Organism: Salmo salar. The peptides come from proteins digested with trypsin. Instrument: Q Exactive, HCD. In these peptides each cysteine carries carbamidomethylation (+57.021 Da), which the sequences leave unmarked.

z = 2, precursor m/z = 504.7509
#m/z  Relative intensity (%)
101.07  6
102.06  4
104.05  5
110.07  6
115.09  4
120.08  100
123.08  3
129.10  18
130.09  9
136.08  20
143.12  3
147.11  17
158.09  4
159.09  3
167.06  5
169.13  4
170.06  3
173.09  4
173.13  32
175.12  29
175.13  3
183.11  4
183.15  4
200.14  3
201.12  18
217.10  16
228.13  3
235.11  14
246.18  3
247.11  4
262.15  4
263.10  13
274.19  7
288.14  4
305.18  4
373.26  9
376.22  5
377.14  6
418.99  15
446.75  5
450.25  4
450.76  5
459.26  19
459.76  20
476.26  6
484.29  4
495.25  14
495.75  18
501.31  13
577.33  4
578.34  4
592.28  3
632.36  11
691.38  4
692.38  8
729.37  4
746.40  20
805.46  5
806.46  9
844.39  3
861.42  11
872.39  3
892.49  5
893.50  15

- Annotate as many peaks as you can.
  175.12	y1 +R
274.19	y2 +V
373.26	y3 +V
501.31	y4 +Q
632.36	y5 +M
746.40	y6 +N
861.42	y7 +D
263.10	b2 +FD
377.14	b3 +N
158.09	y1-17
484.29	y4-17
729.37	y6-17
235.11	a2
200.14	internal QV-28
228.13	internal QV
101.07	Q immonium
104.05	M immonium
120.08	F immonium

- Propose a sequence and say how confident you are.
  1. FDNMQVVR | 0.99